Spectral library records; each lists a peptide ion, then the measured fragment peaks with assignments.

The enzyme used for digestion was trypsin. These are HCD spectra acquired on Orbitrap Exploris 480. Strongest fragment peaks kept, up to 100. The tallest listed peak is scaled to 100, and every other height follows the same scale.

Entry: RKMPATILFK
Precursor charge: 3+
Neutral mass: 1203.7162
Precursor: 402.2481
101.231 16.1
104.054 37.2 (imm M)
110.072 60.9
120.081 73.0 (imm F)
129.103 83.8 (y1-H2O)
130.087 42.0 (y1-NH3)
143.119 65.9
147.113 89.7 (y1)
157.135 48.2
161.741 15.6
169.098 18.4 (internal-PA)
170.628 29.8
171.114 17.1
175.120 28.9
185.131 17.9
187.145 29.6 (internal-TI-CO)
194.628 18.5
199.621 25.2 (b3-H2O++)
206.144 18.8
215.140 31.0 (internal-TI)
219.155 31.6
243.155 33.0
244.166 43.0
257.154 44.1 (b4++)
274.188 21.1
278.676 53.4
285.206 51.7 (b2)
288.205 32.3
292.672 33.3 (b5++)
294.181 100.0 (y2)
296.430 15.9
329.200 28.2
334.190 23.7 (b6-H2O++)
343.197 23.8 (b6++)
364.178 27.3
377.229 24.2
385.742 48.0
386.735 18.4 (y7-NH3++)
388.252 45.9 (a3)
394.204 21.3
395.251 34.0 (y7++)
396.245 25.4 (precursor-H2O+++)
399.736 36.8 (b7++)
407.269 61.9 (y3)
416.247 92.7 (b3)
459.291 22.0
487.279 23.8
488.290 16.4
520.352 28.6 (y4)
523.936 17.2
590.310 34.0
618.345 20.0
620.318 27.7
621.406 72.9 (y5)
633.340 45.8
685.397 25.3 (b6)
689.381 28.3
692.435 46.0 (y6)
789.486 32.1 (y7)
798.469 28.7 (b7)
Probability: 99%

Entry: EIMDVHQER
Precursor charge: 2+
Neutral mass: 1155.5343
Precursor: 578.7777
101.598 1.7
101.606 3.6
101.717 1.4
102.056 5.4 (a1)
104.053 23.6 (imm M)
104.062 1.3
110.072 10.8 (imm H)
129.067 4.3
129.103 8.0
130.088 1.5
137.617 1.2
143.119 2.5
147.114 9.0
170.118 2.1
175.120 14.7 (y1)
175.136 1.2
187.110 2.0
197.130 18.0
214.155 1.3
215.118 1.1
215.140 96.8 (a2)
217.139 2.6
219.082 2.2 (internal-MD-CO)
225.124 7.1 (b2-H2O)
228.173 1.8
235.146 6.0
243.135 27.6 (b2)
246.182 16.6
247.077 14.9 (internal-MD)
248.276 1.2
263.140 15.2
266.128 2.6 (internal-HQ)
285.145 14.1 (y4++)
286.154 1.4 (y2-H2O)
304.163 10.1 (y2)
317.220 30.3
317.267 1.7
334.178 45.8
334.227 2.3
345.698 1.3
346.146 1.5 (internal-MDV)
356.165 10.1 (b3-H2O)
360.162 2.2 (internal-IMD)
374.180 1.4 (b3)
383.679 1.3 (y6-NH3++)
392.191 15.1 (y6++)
397.187 2.5
405.253 11.7
414.212 2.5 (y3-H2O)
415.199 2.6 (y3-NH3)
416.291 3.1
425.189 4.4
432.220 30.1 (y3)
433.240 9.2
443.199 2.0
448.711 3.3 (y7-H2O++)
449.207 2.4 (y7-NH3++)
455.212 1.3
457.714 47.4 (y7++)
471.194 12.4 (b4-H2O)
475.194 1.4
483.209 2.5 (b8-NH3++)
489.205 6.5 (b4)
514.255 10.1 (y8++)
552.260 4.7 (y4-NH3)
560.283 2.3
560.765 6.4
569.282 78.3 (y4)
569.773 50.9 (precursor-H2O++)
588.286 1.4
651.316 1.6 (y5-NH3)
668.351 42.2 (y5)
679.330 2.3
707.324 3.4 (b6-H2O)
725.339 2.5 (b6)
740.314 3.3
766.356 4.1 (y6-NH3)
783.194 2.9
783.379 71.7 (y6)
784.554 1.7
882.204 1.4
897.402 5.4 (y7-NH3)
898.395 1.9
914.220 1.2
914.420 100.0 (y7)
924.431 1.5
982.447 1.6 (b8)
1027.519 3.4
1132.776 1.5
Probability: 99%

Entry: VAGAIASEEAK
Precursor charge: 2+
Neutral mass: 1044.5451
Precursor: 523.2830
101.071 4.0 (internal-AG-CO)
102.055 1.9 (imm E)
105.168 2.1
110.072 4.3
129.067 4.5 (internal-AG)
129.103 13.9 (y1-H2O)
129.114 1.7
130.087 3.4 (y1-NH3)
143.104 2.3
143.119 81.0 (a2)
147.113 8.1 (y1)
155.082 3.7
157.134 4.4 (internal-AI-CO)
167.094 2.3
171.114 59.7 (b2)
171.133 1.9
173.093 3.0 (internal-EA-CO)
175.120 7.2
178.062 1.8
185.129 3.6 (internal-AI)
195.089 6.7
197.129 4.2
200.104 10.7 (internal-AGA)
200.140 3.3 (a3)
201.088 2.8 (internal-EA)
217.082 3.3 (internal-SE)
218.151 12.1 (y2)
228.106 1.6
228.135 39.5 (b3)
242.152 7.0 (internal-GAI)
244.165 1.6
268.167 1.7
270.109 2.8 (internal-ASE-H2O)
271.141 3.4
271.177 16.1 (a4)
285.193 8.8
288.119 2.2 (internal-ASE)
290.147 1.6
299.173 23.6 (b4)
313.189 11.1 (internal-AGAI)
316.118 1.6
329.183 4.2 (y3-H2O)
346.126 3.8 (internal-SEE)
347.195 8.1 (y3)
356.231 1.7
367.233 2.1
374.196 1.9 (y7++)
384.267 2.2
399.152 2.5
401.249 4.8
401.734 1.7
412.258 2.1 (b5)
417.164 7.2 (internal-ASEE)
441.729 2.3
458.227 1.7 (y4-H2O)
474.200 2.0
476.235 6.4 (y4)
478.744 1.6
479.235 1.9
488.199 4.3
502.264 2.1
511.251 2.5
514.261 1.6
514.768 2.9 (precursor-NH3++)
515.262 2.6
529.262 1.8
530.247 2.7
545.242 1.8
558.269 3.4
558.601 2.2
563.160 1.6
563.270 28.6 (y5)
592.318 2.6
601.289 2.0
616.282 4.1
620.301 2.1
634.307 78.6 (y6)
640.298 1.9
648.333 1.7
658.304 3.2
676.371 2.0
711.337 2.7
729.359 4.7
733.393 4.4
734.385 1.9
747.392 48.7 (y7)
748.230 1.8
750.346 4.2
770.380 2.9
777.278 1.9
786.405 2.1
818.430 12.5 (y8)
836.898 3.8
846.469 1.9
857.437 2.3 (y9-H2O)
875.452 100.0 (y9)
876.236 1.7
876.680 1.7
901.420 1.7
946.489 43.7 (y10)
Probability: 99%